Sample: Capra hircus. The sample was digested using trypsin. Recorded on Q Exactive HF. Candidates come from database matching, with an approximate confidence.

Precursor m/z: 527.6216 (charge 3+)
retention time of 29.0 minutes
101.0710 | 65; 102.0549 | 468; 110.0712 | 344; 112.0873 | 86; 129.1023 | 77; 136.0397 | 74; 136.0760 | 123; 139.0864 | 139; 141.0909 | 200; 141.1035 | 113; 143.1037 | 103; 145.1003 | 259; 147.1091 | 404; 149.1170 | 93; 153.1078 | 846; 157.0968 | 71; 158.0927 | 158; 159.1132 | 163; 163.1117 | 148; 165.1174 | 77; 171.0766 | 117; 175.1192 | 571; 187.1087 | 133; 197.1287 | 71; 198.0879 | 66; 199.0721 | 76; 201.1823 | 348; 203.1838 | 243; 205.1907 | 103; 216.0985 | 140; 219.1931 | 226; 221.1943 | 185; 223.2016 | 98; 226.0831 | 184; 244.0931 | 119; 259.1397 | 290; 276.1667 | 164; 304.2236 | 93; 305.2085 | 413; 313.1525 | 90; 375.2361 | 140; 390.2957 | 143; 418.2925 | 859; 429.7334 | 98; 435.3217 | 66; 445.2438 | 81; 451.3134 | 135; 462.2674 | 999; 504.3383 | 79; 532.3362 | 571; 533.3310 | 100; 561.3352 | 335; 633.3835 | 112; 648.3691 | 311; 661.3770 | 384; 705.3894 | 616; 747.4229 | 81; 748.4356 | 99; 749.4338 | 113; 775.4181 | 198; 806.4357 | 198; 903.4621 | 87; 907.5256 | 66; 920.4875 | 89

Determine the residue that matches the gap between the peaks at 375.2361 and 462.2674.
The gap equals 87.0313 and corresponds to serine (S), which has a residue mass of 87.0320.

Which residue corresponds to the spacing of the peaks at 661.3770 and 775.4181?
Between the peaks lies a gap of 114.0411, matching asparagine (N), for which the residue mass is 114.0429.

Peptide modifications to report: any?
Yes, namely an iTRAQ 8-plex tag on the N-terminus.

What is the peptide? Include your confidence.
{"[+304.2054]-INENTGSVSVTR": "very high, 99%"}

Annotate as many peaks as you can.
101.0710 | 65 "?"; 102.0549 | 468 "immonium E"; 110.0712 | 344 "?"; 112.0873 | 86 "immonium R-NH3"; 129.1023 | 77 "?"; 136.0397 | 74 "?"; 136.0760 | 123 "?"; 139.0864 | 139 "?"; 141.0909 | 200 "?"; 141.1035 | 113 "?"; 143.1037 | 103 "?"; 145.1003 | 259 "?"; 147.1091 | 404 "?"; 149.1170 | 93 "?"; 153.1078 | 846 "?"; 157.0968 | 71 "?"; 158.0927 | 158 "y1-NH3+"; 159.1132 | 163 "int SV-CO"; 163.1117 | 148 "?"; 165.1174 | 77 "?"; 171.0766 | 117 "?"; 175.1192 | 571 "y1+"; 187.1087 | 133 "int SV"; 197.1287 | 71 "?"; 198.0879 | 66 "int NT-H2O"; 199.0721 | 76 "?"; 201.1823 | 348 "?"; 203.1838 | 243 "?"; 205.1907 | 103 "?"; 216.0985 | 140 "int NT"; 219.1931 | 226 "?"; 221.1943 | 185 "?"; 223.2016 | 98 "?"; 226.0831 | 184 "int NE-H2O"; 244.0931 | 119 "int NE"; 259.1397 | 290 "y2-NH3+"; 276.1667 | 164 "y2+"; 304.2236 | 93 "?"; 305.2085 | 413 "?"; 313.1525 | 90 "?"; 375.2361 | 140 "y3+"; 390.2957 | 143 "a1+"; 418.2925 | 859 "b1+"; 429.7334 | 98 "?"; 435.3217 | 66 "?"; 445.2438 | 81 "y4-NH3+"; 451.3134 | 135 "?"; 462.2674 | 999 "y4+"; 504.3383 | 79 "a2+"; 532.3362 | 571 "b2+"; 533.3310 | 100 "?"; 561.3352 | 335 "y5+"; 633.3835 | 112 "a3+"; 648.3691 | 311 "y6+"; 661.3770 | 384 "b3+"; 705.3894 | 616 "y7+"; 747.4229 | 81 "?"; 748.4356 | 99 "?"; 749.4338 | 113 "?"; 775.4181 | 198 "b4+"; 806.4357 | 198 "y8+"; 903.4621 | 87 "y9-NH3+"; 907.5256 | 66 "?"; 920.4875 | 89 "y9+"

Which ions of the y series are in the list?
y1, y2, y3, y4, y5, y6, y7, y8 and y9.

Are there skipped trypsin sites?
No missed sites.

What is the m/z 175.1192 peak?
Ion y1+ is the peak at m/z 175.1192: the last residue (R), charge 1+.